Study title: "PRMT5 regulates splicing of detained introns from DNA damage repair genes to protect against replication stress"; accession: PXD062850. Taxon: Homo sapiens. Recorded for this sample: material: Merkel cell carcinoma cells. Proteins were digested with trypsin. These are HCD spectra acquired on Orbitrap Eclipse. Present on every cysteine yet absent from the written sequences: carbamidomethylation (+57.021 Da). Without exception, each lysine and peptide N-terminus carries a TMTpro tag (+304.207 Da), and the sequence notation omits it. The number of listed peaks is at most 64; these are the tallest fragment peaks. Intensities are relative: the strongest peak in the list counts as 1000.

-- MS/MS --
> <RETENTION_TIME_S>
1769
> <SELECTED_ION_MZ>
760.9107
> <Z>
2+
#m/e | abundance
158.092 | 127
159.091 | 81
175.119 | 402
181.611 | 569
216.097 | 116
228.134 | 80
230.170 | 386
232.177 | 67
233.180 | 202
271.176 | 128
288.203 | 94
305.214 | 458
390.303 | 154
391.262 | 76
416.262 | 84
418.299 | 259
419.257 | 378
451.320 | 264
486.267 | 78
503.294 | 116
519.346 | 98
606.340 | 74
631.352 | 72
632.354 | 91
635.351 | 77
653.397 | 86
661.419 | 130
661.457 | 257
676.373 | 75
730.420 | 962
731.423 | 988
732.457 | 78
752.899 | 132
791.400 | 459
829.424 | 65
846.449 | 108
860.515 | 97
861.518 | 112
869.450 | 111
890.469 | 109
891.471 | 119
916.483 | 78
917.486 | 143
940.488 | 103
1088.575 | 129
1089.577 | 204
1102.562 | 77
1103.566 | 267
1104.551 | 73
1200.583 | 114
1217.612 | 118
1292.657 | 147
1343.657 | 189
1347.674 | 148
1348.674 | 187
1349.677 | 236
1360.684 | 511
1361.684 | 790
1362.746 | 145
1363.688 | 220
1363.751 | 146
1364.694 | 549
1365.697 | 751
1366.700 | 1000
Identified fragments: 175.119 y1 +R, 288.203 y2 +L, 416.262 y3 +Q, 503.294 y4 +S, 631.352 y5 +Q, 730.420 y6 +V, 916.483 y8 +AD, 1102.562 y9 +W, 419.257 b1 +N, 676.373 b3 +WA, 791.400 b4 +D, 890.469 b5 +V, 158.092 y1-NH3, 271.176 y2-NH3, 486.267 y4-NH3, 391.262 a1, 159.091 Imm-W, 305.214 cleaved tag, 891.471 b5 M+1
Proposed sequence: NWADVQSQLR
Confidence in the match: 99%
Calculated monoisotopic mass: 1519.8068 Da
Mass error: +0.0 ppm
Intensity explained: 27%
Cleavages seen: 9 of 9
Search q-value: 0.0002
Source protein: Protein transport protein Sec23B (SEC23B, Q15437)
Precursor neutral mass: 1519.807 Da
Order taken from the database: none